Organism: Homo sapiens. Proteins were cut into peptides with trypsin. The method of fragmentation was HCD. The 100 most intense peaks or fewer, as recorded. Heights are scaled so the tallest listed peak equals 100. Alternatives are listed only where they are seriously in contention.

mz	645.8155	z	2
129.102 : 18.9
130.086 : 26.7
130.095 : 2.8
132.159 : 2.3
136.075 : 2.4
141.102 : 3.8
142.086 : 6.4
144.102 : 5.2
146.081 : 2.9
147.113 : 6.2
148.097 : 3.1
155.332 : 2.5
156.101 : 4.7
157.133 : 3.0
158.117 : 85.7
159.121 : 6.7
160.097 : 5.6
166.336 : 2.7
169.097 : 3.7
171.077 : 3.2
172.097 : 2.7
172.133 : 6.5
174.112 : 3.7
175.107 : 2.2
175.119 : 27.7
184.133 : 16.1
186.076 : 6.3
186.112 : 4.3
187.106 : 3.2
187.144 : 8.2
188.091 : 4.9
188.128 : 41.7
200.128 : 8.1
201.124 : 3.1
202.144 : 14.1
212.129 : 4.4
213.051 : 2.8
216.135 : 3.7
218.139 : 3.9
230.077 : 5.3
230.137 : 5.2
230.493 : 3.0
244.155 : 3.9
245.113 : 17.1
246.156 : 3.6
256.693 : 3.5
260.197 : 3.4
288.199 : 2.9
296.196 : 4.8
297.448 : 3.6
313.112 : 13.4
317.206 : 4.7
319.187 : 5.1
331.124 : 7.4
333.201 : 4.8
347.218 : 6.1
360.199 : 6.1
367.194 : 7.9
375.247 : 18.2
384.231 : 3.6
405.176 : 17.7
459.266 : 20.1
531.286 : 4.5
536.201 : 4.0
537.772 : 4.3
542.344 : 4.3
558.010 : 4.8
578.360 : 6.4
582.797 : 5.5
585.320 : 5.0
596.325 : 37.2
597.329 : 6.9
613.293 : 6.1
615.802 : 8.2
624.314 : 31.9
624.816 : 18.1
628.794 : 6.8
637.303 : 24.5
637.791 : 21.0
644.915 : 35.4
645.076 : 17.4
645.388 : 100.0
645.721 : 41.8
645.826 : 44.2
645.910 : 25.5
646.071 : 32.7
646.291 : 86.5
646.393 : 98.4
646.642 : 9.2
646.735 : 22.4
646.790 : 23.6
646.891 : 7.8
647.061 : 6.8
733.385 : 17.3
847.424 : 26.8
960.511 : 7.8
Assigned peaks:
175.12 → y1+ +R
246.16 → y2+ +A
360.20 → y3+ +N
459.27 → y4+ +V
596.33 → y5+ +H
733.39 → y6+ +H
367.19 → y6++
847.42 → y7+ +N
960.51 → y8+ +L
531.29 → y9++ +T
230.08 → b2+ +(carb)-GE
331.12 → b3+ +T
313.11 → b3-H2O+
637.30 → parent-NH3++
597.33 → y5+ isotope
Suggested sequence: (carb)-GETLNHHVNAR
Probability: 99%
Mods: carbamylation on the N-terminus
Molecular formula: C52H83N21O18
Error: -4.7 ppm
Explained intensity: 16%
Bonds covered: 9 of 10
Protein's organism: Homo sapiens
Neutral mass: 1289.616 Da
Residues the ladder does not order: G1-E2